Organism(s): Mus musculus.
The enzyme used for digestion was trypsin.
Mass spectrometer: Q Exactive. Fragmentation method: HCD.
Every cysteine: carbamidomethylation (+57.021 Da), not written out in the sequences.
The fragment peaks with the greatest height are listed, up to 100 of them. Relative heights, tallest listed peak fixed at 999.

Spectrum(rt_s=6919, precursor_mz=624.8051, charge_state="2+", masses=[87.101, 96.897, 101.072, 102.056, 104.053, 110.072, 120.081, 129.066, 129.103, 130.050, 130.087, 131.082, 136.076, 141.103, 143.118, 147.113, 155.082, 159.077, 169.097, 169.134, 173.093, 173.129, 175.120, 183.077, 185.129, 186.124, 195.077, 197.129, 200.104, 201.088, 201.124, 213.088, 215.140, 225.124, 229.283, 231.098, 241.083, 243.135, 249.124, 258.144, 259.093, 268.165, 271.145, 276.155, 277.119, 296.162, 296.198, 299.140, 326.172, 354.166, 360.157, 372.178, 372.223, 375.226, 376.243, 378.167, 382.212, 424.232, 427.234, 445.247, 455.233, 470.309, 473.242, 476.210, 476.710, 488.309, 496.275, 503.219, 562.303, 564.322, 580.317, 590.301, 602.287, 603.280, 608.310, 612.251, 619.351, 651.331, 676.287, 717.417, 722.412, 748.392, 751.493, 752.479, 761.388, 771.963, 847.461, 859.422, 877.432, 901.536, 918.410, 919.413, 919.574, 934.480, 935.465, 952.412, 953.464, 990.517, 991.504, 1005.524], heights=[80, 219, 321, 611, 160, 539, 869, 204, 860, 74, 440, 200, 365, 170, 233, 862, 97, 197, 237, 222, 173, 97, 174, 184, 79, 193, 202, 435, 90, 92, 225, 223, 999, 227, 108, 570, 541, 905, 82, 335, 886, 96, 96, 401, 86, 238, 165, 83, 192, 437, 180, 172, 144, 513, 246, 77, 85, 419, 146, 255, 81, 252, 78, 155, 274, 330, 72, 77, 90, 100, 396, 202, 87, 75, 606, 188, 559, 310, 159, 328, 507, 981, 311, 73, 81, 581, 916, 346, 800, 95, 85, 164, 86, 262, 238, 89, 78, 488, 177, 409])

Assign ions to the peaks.
y1+ +K = 147.113; y2+ +E = 276.155; y3+ +V = 375.226; y4+ +L = 488.309; y5+ +M = 619.351; y6+ +E = 748.392; y7+ +E = 877.432; y8+ +L = 990.517; b2+ +EE = 259.093; b3+ +L = 372.178; y1-H2O+ = 129.103; y1-NH3+ = 130.087; y2-H2O+ = 258.144; y7-H2O+ = 859.422; b2-H2O+ = 241.083; b3-H2O+ = 354.166; b5-H2O+ = 612.251; a1+ = 102.056; a2+ = 231.098; EMLV internal = 473.242; LEEM internal = 503.219; immonium M = 104.053

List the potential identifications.
- EELEEMLVEK (very high)

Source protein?
Small ribosomal subunit protein uS9m (Mrps9, Q9D7N3), residues 197 to 206.